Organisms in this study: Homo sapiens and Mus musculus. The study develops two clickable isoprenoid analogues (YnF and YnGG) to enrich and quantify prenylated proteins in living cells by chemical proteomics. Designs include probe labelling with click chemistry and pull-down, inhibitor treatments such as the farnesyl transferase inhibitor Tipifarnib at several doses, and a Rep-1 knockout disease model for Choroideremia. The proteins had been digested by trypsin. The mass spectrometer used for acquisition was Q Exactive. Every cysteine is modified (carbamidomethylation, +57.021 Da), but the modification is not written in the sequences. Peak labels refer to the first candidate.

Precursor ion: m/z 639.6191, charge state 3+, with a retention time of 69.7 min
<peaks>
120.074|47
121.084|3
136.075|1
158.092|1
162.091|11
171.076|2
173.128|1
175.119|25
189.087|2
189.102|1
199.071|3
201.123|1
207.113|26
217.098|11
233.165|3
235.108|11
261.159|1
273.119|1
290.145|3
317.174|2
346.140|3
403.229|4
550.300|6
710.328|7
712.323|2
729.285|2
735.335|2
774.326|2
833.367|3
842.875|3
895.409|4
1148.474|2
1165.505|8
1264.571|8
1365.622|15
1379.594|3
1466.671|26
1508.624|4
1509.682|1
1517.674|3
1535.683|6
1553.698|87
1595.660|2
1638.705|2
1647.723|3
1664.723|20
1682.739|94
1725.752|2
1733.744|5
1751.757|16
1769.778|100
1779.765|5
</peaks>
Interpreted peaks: none made
Putative peptide: unidentified
Precursor neutral mass: 1915.835 Da